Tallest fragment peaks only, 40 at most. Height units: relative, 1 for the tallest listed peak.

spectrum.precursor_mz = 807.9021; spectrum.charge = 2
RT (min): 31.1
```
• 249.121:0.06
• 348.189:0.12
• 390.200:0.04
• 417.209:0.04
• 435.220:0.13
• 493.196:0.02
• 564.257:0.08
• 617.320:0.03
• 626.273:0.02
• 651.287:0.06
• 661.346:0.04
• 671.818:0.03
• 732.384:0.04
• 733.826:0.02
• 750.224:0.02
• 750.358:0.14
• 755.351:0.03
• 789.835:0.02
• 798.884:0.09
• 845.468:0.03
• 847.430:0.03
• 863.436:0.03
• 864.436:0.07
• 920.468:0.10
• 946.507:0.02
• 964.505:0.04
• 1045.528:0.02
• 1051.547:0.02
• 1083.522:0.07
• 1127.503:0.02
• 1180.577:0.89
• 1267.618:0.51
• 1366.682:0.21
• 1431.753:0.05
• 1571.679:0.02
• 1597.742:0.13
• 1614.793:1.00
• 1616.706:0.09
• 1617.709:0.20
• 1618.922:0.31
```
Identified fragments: 564.257 y6; 651.287 y7; 750.358 y8; 863.436 y9; 920.468 y10; 1083.522 y11; 1180.577 y12; 1267.618 y13; 1366.682 y14; 249.121 b2; 348.189 b3; 435.220 b4; 964.505 b9; 1051.547 b10; 417.209 b4-H2O; 847.430 b8-H2O; 946.507 b9-H2O; 798.884 parent-H2O++; 1614.793 parent; 617.320 internal PYGLVS
Putative peptide: TFVSPYGLVSASSDGK (very high)
Modifications: none
Intensity explained: 75%
Cleavages seen: 9 of 15
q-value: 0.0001
Termini: one end was not made by the enzyme
Order not shown by the fragments: T1-F2, A11-K16

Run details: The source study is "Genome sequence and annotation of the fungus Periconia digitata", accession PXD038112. Organism(s): Periconia digitata. Experimental condition: strain: Y3 (CNCM I-4278); material: mycelium. The sample was digested using trypsin. Source instrument: timsTOF Pro.